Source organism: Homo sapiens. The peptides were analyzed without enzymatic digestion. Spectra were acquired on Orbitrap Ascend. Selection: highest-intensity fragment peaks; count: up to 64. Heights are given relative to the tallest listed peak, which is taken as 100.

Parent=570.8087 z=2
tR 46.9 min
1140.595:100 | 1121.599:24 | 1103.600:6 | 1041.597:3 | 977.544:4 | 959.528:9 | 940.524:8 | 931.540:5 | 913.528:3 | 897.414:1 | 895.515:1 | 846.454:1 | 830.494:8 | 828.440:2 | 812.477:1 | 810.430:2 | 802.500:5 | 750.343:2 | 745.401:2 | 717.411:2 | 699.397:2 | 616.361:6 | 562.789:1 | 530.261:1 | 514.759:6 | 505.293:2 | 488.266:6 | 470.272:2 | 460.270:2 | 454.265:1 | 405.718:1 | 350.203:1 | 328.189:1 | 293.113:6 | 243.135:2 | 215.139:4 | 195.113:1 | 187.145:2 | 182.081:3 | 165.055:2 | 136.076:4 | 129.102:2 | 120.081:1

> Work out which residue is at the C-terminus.
Tyrosine, written Y.

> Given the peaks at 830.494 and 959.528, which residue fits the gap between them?
The difference is 129.034, which corresponds to glutamate (E), residue mass 129.043.

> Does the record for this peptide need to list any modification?
The answer is no.

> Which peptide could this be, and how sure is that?
RTMVKTLEY (high)

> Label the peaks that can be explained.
[(136.076, "imm Y"), (182.081, "y1"), (293.113, "y2-H2O"), (350.203, "b6-H2O^2"), (460.270, "a4"), (488.266, "b4"), (616.361, "b5"), (699.397, "b6-H2O"), (717.411, "b6"), (802.500, "a7"), (812.477, "b7-H2O"), (830.494, "b7"), (931.540, "a8"), (959.528, "b8")]

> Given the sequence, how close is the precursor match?
From the calculated m/z, 570.8077, an error of +1.7 ppm follows.